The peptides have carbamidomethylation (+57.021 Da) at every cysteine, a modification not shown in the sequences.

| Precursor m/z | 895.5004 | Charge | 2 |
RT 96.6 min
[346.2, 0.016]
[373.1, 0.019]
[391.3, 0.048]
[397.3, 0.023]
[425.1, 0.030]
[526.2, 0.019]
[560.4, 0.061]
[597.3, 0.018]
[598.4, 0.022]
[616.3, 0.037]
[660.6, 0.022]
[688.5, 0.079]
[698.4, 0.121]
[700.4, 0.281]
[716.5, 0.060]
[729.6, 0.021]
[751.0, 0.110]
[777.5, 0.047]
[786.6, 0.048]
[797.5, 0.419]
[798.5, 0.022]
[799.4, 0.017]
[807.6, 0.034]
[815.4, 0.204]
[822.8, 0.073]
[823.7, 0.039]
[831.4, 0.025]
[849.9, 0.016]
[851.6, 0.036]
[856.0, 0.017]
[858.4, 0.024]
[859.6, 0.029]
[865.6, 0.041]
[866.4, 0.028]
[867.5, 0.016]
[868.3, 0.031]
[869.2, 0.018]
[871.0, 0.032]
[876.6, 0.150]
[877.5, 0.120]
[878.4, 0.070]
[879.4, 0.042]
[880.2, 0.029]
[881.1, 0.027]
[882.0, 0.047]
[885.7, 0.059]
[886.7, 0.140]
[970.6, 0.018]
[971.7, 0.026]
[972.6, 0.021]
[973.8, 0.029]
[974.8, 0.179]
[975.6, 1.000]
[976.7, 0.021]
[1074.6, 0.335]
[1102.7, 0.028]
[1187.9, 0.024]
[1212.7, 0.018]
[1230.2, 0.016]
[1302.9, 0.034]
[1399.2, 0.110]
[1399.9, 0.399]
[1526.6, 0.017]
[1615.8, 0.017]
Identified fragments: 807.6 = y7, 975.6 = y9 +PA, 1074.6 = y10 +V, 1187.9 = y11 +I, 1302.9 = y12 +D, 1399.9 = y13 +P, 700.4 = y13(2+), 751.0 = y14(2+) +T, 786.6 = y15(2+) +A, 391.3 = b4, 716.5 = b7 +PDI, 815.4 = b8 +V, 698.4 = b7-H2O, 797.5 = b8-H2O, 688.5 = a7, 886.7 = prec-H2O(2+), 798.5 = b8-H2O 13C, 976.7 = y9 13C
Match: AFATPDIVPALQSQVAR(+6)
Confidence in the match: firm
Close rivals: none
Calculated mass: 1788.9830 Da
Precursor mass error: +1.8 ppm
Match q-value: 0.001
Species: Saccharomyces cerevisiae
Precursor neutral mass: 1788.986 Da

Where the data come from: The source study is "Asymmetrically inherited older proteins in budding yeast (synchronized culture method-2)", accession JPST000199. The sample was taken from Saccharomyces cerevisiae. Experimental condition: run type: fraction series; material: daughter cells; time: one synchronized cell cycle from virgin G1 cells; fraction: 12. enzyme=trypsin. MS used: LTQ Orbitrap. Fragment m/z values are accurate only to about 0.5.